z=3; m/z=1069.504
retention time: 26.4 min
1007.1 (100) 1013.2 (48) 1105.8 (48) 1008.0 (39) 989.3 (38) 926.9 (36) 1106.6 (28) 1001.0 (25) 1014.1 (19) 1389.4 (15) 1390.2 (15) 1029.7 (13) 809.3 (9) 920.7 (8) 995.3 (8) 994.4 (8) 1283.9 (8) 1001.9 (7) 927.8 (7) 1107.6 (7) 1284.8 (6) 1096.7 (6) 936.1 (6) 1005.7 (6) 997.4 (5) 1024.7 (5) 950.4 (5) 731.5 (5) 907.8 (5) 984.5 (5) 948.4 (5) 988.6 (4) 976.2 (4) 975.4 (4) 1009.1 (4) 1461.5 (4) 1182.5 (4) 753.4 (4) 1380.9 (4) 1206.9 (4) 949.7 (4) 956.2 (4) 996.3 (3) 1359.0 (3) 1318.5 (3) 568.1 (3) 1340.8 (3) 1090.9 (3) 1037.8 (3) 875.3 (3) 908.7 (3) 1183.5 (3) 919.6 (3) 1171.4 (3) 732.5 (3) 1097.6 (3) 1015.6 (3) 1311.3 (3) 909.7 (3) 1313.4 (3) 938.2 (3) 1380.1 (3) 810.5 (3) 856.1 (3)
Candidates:
- GMPGSPGGPGSDGKPGPPGSQGESGRPGPPGPSGPR: probable, 90%
PTMs: none; Elemental formula: C133H208N44O47S; Intensity explained: 51%; Bonds covered: 7 of 35; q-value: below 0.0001; Precursor neutral mass: 3205.490 Da
Annotated peaks: 809.3 (b28-H2O³⁺), 920.7 (y31-H2O³⁺), 926.9 (y31³⁺ or y20-H2O²⁺), 936.1 (y20²⁺), 995.3 (b23²⁺), 997.4 (b12), 1001.0 (y34-H2O³⁺), 1007.1 (y34³⁺), 1013.2 (y22²⁺), 1029.7 (b24-H2O²⁺), 1105.8 (y24²⁺), 1182.5 (b14), 1183.5 (b14+i), 1340.8 (y30²⁺), 1389.4 (y31²⁺)

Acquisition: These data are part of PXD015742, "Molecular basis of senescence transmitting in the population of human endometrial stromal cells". The sample was obtained from Homo sapiens. The sample: strain: endometrial stromal cells from menstrual blood; material: conditioned medium (secretome); treatment: sublethal H2O2 oxidative stress (senescent); time: 7 days after oxidative stress; medium: serum-free DMEM/F12, 16 h conditioning. Digestion of the proteins employed trypsin. Recorded on LTQ Orbitrap Velos. Fragment tolerance: 0.5 m/z.